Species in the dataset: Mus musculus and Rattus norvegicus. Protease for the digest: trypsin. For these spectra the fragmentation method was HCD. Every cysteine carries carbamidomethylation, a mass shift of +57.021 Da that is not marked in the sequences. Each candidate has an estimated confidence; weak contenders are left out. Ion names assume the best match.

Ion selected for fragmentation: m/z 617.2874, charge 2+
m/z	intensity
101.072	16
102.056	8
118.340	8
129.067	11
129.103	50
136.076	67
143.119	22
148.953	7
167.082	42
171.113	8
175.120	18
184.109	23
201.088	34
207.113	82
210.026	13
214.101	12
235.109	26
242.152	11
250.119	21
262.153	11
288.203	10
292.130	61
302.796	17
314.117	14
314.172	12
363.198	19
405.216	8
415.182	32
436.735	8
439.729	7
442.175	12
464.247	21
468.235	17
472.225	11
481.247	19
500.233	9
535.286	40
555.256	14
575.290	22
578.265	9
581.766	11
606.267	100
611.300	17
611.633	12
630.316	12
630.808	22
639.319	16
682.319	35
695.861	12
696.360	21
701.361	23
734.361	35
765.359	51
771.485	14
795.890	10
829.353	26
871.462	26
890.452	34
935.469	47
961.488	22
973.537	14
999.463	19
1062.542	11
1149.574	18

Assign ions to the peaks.
Y immonium = 136.076, y1 = 175.120, a2 = 207.113, b2 = 235.109, y2 = 262.153, b3 = 292.130, y3 = 363.198, b4 = 405.216, y7 2+ = 415.182, y4 = 464.247, y9-CH4SO 2+ = 468.235, y9 2+ = 500.233, y5 = 535.286, y10 2+ = 581.766, y6 = 682.319, y7-CH4SO = 765.359, y7 = 829.353, y9-CH4SO = 935.469, y9 = 999.463

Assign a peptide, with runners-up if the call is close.
AYGLM[+15.9949]M[+15.9949]ATTSR (confidence 99%)
Looks chimeric with: QMAEIQSTAGVKPSCSR, 3+, precursor 617.30. Ions: y5 = 606.267, y6 = 734.361, y8 = 890.452, y9 = 961.488, y10 = 1062.542, y11 = 1149.574